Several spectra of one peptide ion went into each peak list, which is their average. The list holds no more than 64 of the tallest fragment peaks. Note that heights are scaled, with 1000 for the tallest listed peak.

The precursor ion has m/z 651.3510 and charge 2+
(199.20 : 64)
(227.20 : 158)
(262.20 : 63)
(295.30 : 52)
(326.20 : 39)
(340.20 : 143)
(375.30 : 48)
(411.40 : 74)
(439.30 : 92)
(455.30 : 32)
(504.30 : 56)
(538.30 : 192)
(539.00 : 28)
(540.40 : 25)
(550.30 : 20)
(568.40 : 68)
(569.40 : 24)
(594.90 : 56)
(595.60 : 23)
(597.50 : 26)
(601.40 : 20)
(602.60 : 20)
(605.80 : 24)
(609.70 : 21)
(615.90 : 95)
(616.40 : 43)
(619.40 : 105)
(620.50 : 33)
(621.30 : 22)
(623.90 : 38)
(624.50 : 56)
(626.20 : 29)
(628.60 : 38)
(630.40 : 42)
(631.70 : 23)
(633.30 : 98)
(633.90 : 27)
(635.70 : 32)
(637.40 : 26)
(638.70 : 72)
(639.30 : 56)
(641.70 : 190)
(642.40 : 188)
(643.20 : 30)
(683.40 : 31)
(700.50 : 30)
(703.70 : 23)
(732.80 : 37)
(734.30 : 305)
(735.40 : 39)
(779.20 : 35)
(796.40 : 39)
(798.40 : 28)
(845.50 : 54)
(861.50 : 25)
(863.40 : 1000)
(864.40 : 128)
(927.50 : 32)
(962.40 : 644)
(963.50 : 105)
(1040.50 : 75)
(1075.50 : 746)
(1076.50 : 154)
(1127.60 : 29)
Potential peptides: {"ILLVEDDELSR": "confident"}
Modifications: none; Intensity explained: 77%; Source protein: Transcription factor prr1 (prr1, O14283); Protein positions: 370-380; Stretches of unproven order: none
Annotation:
mz,ion
863.40,y7
1075.50,y9
962.40,y8
734.30,y6
538.30,y9^2
642.40,precursor-H2O^2
227.20,b2
1076.50,y9 M+1
340.20,b3
864.40,y7 M+1
619.40,y5
963.50,y8 M+1
439.30,b4
1040.50,b9
411.40,a4
568.40,b5
199.20,a2
262.20,y2
594.90,y10^2
504.30,y4
375.30,y3
735.40,y6 M+1
620.50,y5 M+1
927.50,b8
683.40,b6
1127.60,b10
798.40,b7
540.40,a5
569.40,b5 M+1
550.30,b5-H2O

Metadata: The sample under study is from Schizosaccharomyces pombe. These are CID spectra. Low-resolution MS/MS; allow 0.5 m/z on fragment masses.